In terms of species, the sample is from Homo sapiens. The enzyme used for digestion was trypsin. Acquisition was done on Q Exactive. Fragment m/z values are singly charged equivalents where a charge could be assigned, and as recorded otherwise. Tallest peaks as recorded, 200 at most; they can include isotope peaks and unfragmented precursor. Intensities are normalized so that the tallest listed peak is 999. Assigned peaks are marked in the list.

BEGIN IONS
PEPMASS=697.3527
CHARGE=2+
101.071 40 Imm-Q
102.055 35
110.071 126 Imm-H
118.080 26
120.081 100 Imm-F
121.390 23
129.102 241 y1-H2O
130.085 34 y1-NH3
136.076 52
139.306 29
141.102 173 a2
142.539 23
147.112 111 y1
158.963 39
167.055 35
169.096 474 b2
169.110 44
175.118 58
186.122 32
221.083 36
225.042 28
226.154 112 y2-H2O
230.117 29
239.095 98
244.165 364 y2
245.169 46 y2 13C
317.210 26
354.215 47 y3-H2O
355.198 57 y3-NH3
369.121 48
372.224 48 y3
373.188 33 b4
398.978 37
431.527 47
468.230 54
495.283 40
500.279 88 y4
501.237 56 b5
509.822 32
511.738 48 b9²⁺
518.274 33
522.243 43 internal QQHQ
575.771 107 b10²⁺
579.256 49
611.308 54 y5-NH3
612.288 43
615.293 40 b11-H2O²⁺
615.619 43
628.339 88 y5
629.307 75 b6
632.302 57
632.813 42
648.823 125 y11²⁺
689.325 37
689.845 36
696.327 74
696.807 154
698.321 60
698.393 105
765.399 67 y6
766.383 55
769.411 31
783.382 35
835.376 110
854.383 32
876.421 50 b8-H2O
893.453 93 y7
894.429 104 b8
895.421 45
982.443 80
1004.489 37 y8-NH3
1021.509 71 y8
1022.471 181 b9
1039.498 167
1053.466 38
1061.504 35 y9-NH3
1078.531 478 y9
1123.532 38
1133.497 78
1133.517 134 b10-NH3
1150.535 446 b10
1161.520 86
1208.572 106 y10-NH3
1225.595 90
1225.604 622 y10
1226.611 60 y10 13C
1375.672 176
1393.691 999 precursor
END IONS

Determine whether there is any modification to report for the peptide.
No, none to report.

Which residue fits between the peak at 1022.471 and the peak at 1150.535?
Gap 128.064: glutamine (Q), residue mass 128.059.

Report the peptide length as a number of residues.
The peptide is 12 residues long.

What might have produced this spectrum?
PAFGQQHQQQPK
Certainty: very strong

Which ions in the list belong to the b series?
b2, b4, b5, b6, b8, b9 and b10.